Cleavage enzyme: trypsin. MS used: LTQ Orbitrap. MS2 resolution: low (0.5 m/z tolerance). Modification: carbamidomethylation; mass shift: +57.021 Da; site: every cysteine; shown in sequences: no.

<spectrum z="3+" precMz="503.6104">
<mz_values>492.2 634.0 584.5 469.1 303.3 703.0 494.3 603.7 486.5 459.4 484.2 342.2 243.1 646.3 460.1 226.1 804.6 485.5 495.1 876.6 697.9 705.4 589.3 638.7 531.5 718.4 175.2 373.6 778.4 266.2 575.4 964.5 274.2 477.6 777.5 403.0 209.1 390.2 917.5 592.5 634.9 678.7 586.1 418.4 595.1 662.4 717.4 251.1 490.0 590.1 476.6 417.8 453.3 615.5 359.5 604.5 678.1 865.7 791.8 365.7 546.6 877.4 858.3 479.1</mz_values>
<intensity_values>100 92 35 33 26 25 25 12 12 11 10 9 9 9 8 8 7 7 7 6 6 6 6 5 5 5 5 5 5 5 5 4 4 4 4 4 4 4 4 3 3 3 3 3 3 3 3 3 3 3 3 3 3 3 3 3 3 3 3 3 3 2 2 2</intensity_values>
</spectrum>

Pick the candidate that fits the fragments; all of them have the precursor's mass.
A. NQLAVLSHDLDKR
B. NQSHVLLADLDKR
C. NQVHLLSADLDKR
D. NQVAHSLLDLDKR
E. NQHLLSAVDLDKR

The answer is C, NQVHLLSADLDKR. Counting the matched b and y ions gives 13 for A, 15 for B, 23 for C, 14 for D and 13 for E.

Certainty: firm, 99%
Peak assignments:
mz,ion
634.0,y11 2+
584.5,y10 2+
303.3,y2
603.7,b11 2+
459.4,y8 2+
342.2,b3
243.1,b2
646.3,y5
226.1,b2-NH3
804.6,y7
697.9,y12 2+
705.4,b6
175.2,y1
917.5,y8
592.5,b5
717.4,y6